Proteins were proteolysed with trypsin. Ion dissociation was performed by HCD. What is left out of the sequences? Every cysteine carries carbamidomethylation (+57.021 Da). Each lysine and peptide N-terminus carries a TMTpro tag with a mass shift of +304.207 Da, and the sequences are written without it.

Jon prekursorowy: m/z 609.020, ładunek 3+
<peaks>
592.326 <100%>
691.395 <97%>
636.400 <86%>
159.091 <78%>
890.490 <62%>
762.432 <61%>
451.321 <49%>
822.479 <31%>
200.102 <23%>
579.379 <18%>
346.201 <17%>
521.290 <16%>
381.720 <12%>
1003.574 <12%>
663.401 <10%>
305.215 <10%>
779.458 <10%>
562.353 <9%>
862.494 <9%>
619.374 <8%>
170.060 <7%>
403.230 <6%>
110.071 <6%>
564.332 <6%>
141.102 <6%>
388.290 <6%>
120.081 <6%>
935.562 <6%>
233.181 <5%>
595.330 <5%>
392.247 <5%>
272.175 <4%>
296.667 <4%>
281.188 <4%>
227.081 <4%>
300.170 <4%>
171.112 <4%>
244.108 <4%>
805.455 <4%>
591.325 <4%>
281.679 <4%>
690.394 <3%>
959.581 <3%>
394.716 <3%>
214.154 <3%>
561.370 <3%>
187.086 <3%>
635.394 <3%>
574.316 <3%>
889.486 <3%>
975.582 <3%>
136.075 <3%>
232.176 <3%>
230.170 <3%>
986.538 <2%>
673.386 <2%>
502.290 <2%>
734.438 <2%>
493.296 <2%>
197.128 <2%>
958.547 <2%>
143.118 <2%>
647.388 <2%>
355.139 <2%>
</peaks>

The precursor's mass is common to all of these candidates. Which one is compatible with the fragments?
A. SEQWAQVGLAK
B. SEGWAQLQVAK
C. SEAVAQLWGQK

C.

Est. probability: 99%
Annotated peaks: 451.321 (y1) | 579.379 (y2) | 636.400 (y3) | 822.479 (y4) | 935.562 (y5) | 392.247 (b1) | 521.290 (b2) | 592.326 (b3) | 691.395 (b4) | 762.432 (b5) | 890.490 (b6) | 1003.574 (b7) | 561.370 (y2-18) | 562.353 (y2-17) | 281.679 (y2-17^2) | 619.374 (y3-17) | 805.455 (y4-17) | 403.230 (y4-17^2) | 574.316 (b3-18) | 673.386 (b4-18) | 493.296 (a2) | 564.332 (a3) | 663.401 (a4) | 734.438 (a5) | 862.494 (a6) | 975.582 (a7) | 143.118 (int AV-28) | 171.112 (int AV) | 200.102 (int AQ) | 244.108 (int WG) | 272.175 (int LW-28) | 300.170 (int LW) | 159.091 (immonium W) | 305.215 (tag ion)